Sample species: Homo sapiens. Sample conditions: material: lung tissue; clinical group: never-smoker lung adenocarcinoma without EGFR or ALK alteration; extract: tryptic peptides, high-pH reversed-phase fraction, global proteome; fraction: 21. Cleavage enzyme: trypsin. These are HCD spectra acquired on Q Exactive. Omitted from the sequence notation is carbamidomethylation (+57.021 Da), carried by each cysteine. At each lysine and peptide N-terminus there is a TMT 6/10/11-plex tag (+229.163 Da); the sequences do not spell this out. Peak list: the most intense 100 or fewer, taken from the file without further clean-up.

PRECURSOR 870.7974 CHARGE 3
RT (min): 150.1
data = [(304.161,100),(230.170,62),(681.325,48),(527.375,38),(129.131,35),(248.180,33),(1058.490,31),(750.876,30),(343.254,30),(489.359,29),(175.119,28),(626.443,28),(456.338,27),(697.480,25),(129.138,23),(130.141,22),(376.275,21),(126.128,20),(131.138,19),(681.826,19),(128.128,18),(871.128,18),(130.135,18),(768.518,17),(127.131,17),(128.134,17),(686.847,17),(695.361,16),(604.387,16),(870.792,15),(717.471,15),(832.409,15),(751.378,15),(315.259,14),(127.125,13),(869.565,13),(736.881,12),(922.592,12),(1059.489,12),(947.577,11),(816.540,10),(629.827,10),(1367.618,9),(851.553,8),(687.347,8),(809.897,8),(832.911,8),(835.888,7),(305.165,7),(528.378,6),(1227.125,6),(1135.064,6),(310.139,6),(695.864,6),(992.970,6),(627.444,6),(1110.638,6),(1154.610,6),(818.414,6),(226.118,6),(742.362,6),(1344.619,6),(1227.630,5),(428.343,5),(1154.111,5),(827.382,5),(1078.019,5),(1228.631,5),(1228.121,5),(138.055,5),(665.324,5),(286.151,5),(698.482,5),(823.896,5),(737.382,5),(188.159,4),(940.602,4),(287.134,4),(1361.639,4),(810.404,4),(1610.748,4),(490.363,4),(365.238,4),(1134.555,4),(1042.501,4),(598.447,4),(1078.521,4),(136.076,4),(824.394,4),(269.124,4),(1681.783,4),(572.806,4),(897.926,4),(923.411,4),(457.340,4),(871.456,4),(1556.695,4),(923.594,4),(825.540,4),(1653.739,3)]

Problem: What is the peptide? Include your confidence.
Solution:
#1 LLAVAATAPPDAPNREEVFDER 0.99

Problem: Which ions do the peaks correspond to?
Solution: 126.13 [reporter], 127.13 [reporter], 127.13 [reporter], 128.13 [reporter], 128.13 [reporter], 129.13 [reporter], 129.14 [reporter], 130.14 [reporter], 130.14 [reporter], 131.14 [reporter], 175.12 [y1], 230.17 [cleaved tag], 286.15 [y2-H2O], 287.13 [y2-NH3], 304.16 [y2], 305.17 [y2 iso1], 310.14 [internal PPD], 315.26 [a1], 343.25 [b1], 428.34 [a2], 456.34 [b2], 457.34 [b2 iso1], 527.38 [b3], 528.38 [b3 iso1], 598.45 [a4], 626.44 [b4], 627.44 [b4 iso1], 665.32 [y5], 681.33 [y11^2], 681.83 [y11^2 iso1], 697.48 [b5], 698.48 [b5 iso1], 768.52 [b6], 827.38 [y14-NH3^2], 835.89 [y14^2], 851.55 [b7-H2O], 870.79 [precursor^3], 871.13 [precursor^3 iso1], 871.46 [precursor^3 iso2], 922.59 [b8-H2O], 923.41 [y7], 923.59 [b8-H2O iso1], 940.60 [b8], 992.97 [y18^2], 1042.50 [y19^2], 1078.02 [y20^2], 1078.52 [y20^2 iso1], 1134.56 [y21^2], 1135.06 [y21^2 iso1], 1154.11 [b20^2], 1154.61 [b20^2 iso1], 1344.62 [y11-NH3], 1361.64 [y11], 1556.70 [y13-NH3], 1653.74 [y14-NH3]